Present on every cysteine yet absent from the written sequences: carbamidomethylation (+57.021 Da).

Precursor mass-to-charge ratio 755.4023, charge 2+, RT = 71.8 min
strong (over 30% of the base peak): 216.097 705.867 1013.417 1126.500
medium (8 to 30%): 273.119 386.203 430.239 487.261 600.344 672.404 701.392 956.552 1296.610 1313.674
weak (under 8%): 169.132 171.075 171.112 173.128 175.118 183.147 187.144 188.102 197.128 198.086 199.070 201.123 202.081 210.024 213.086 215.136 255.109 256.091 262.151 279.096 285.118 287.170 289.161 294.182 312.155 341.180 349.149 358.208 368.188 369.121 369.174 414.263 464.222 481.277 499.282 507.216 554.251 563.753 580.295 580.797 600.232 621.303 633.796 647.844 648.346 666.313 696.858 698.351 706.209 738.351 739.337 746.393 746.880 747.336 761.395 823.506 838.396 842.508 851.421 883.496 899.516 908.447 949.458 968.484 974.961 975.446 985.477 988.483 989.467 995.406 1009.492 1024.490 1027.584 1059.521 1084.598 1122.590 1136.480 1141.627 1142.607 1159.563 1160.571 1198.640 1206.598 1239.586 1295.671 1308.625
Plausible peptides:
- VPN[Deamidated]GGGAGGGLPISTVR 0.99
Mods: deamidation on N3; Theoretical neutral mass: 1508.7947 Da; Precursor error: -3.1 ppm; Bonds covered: 11 of 16; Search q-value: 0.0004; Neutral mass: 1508.790 Da; Order taken from the database: G10-L11, P12-V16
Fragment ions:
- 175.118: y1
- 672.404: y6
- 842.508: y8
- 899.516: y9
- 956.552: y10
- 1027.584: y11
- 1084.598: y12
- 1141.627: y13
- 1198.640: y14
- 1313.674: y15
- 705.867: y16^2
- 197.128: b2
- 312.155: b3
- 369.174: b4
- 554.251: b7
- 838.396: b11
- 358.208: y3-17
- 1295.671: y15-18
- 648.346: y15-18^2
- 696.858: y16-18^2
- 169.132: a2
- 341.180: a4
- 746.393: parent-18^2
- 746.880: parent-17^2

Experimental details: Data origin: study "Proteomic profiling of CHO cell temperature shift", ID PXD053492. Taxonomy: Cricetulus griseus. The protein sample was treated with trypsin for digestion. Instrument: Orbitrap Eclipse; fragmentation: HCD.